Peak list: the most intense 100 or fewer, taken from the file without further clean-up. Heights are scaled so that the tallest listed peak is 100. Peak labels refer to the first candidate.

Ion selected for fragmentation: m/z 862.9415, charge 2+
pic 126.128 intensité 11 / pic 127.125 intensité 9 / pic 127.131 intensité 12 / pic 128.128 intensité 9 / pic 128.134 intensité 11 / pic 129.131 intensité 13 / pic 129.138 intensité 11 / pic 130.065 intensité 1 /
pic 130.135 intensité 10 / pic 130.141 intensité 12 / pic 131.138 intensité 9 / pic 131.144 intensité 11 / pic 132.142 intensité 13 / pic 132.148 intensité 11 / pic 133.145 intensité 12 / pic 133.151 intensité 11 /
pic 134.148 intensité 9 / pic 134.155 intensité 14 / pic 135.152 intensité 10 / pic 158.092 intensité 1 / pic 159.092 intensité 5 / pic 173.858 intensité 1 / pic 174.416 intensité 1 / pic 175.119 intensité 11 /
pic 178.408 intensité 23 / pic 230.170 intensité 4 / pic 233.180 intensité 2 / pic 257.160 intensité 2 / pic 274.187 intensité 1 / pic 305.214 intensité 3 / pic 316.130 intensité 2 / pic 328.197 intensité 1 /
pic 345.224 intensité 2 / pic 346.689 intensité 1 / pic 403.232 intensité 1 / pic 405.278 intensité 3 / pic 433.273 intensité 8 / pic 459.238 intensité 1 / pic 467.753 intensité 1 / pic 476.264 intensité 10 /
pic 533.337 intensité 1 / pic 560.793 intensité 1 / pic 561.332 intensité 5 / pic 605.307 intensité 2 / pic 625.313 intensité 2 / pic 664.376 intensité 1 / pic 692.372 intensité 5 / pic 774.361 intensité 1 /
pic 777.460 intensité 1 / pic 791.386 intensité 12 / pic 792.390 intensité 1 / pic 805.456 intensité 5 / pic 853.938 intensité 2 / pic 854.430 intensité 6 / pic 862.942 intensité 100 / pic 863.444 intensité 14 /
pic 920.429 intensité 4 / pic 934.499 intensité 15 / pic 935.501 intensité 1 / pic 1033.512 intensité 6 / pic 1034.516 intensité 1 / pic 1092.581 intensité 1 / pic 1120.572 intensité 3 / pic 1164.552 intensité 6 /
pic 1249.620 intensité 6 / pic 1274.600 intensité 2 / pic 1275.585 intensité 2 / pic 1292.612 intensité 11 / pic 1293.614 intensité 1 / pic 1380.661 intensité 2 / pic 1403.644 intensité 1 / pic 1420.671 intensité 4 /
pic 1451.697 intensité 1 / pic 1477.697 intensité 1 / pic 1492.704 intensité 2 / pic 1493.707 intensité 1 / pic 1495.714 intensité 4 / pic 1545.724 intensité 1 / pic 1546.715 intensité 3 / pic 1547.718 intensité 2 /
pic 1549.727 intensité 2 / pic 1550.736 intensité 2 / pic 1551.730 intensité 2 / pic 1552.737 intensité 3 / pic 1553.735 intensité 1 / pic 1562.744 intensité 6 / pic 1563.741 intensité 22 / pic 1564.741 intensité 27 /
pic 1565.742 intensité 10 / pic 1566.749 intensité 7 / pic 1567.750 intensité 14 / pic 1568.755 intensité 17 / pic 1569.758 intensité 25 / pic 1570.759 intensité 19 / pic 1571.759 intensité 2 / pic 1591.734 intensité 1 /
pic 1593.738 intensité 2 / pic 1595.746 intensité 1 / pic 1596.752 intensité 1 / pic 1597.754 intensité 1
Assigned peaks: 175.119 is y1 +R, 274.187 is y2 +V, 345.224 is y3 +A, 476.264 is y4 +M, 605.307 is y5 +E, 791.386 is y6 +W, 920.429 is y7 +E, 1033.512 is y8 +L, 1164.552 is y9 +M, 1292.612 is y10 +Q, 433.273 is b1 +(tmtpro)-Q, 561.332 is b2 +Q, 692.372 is b3 +M, 805.456 is b4 +L, 934.499 is b5 +E, 1120.572 is b6 +W, 1249.620 is b7 +E, 1380.661 is b8 +M, 1451.697 is b9 +A, 158.092 is y1-NH3, 257.160 is y2-NH3, 328.197 is y3-NH3, 459.238 is y4-NH3, 774.361 is y6-NH3, 1274.600 is y10-H2O, 1275.585 is y10-NH3, 405.278 is a1, 533.337 is a2, 664.376 is a3, 777.460 is a4, 1092.581 is a6, 853.938 is precursor-H2O(2+), 854.430 is precursor-NH3(2+), 862.942 is precursor(2+), 316.130 is EW internal, 159.092 is imm. W, 305.214 is whole tag, 126.128 is tag reporter, 127.125 is tag reporter, 127.131 is tag reporter, 128.128 is tag reporter, 128.134 is tag reporter, 129.131 is tag reporter, 129.138 is tag reporter, 130.135 is tag reporter, 130.141 is tag reporter, 131.138 is tag reporter, 131.144 is tag reporter, 132.142 is tag reporter, 132.148 is tag reporter, 133.145 is tag reporter, 133.151 is tag reporter, 134.148 is tag reporter, 134.155 is tag reporter, 135.152 is tag reporter, 792.390 is y6 isotope, 863.444 is precursor(2+) isotope, 935.501 is b5 isotope, 1034.516 is y8 isotope, 1293.614 is y10 isotope
Suggested sequence: (tmtpro)-QQMLEWEMAVR [99%]
Molecular formula: C69[13C]7H122N18[15N]2O21S2; Theoretical neutral mass: 1723.8710 Da; Error: -1.5 ppm; Bonds covered: 10 of 10; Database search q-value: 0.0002; From protein: Spectrin beta chain, non-erythrocytic 2 (SPTBN2, O15020); Protein positions: 1425-1435; Precursor neutral mass: 1723.868 Da

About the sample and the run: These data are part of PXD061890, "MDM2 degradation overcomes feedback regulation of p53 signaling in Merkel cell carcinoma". Taxon: Homo sapiens. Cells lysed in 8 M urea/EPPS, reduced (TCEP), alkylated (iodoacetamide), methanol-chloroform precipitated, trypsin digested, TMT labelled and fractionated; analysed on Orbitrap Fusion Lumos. The digestion used trypsin. How were the spectra acquired? On Orbitrap Fusion Lumos, using HCD.